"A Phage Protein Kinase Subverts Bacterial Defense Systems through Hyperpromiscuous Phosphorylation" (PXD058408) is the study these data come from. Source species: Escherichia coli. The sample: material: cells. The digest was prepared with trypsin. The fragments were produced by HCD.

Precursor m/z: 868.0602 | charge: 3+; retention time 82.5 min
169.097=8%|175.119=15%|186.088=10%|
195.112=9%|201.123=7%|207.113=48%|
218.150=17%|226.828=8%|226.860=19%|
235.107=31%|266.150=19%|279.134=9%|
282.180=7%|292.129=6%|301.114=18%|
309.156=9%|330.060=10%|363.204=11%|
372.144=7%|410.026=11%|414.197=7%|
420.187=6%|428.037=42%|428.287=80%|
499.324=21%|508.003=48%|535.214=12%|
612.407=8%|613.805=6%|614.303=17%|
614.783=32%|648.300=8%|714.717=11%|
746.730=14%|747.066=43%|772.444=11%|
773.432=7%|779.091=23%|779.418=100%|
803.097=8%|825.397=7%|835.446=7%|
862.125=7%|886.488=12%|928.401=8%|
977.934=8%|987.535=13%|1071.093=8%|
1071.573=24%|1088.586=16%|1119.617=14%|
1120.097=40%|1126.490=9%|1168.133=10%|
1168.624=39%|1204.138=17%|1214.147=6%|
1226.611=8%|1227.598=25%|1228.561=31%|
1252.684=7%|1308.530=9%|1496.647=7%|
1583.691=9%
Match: YAGQDIVSNASC[+305.0682]TTNC[+57.0215]LAPLAK
Confidence: 90%
Mods: glutathionylation on C12 and carbamidomethylation on C16
Calculated monoisotopic mass: 2601.1509 Da
Mass error: +3.0 ppm
Cleavages seen: 16 of 21
Taxon: Escherichia coli
Peaks accounted for: y4 (428.287) | a2 (207.113) | b2 (235.107) | y5 (499.324) | GQD internal (301.114) | y2 (218.150) | y10 (1088.586) | y9 (987.535) | b5 (535.214) | y8 (886.488) | y7 (772.444) | y12 (1583.691) | y6 (612.407) | b6 (648.300) | y15^2 (928.401) | y16^2 (977.934) | y11 (1496.647) | y2-17 (201.123) | LAP internal (282.180) | GQDI internal (414.197) | b3 (292.129) | b4 (420.187)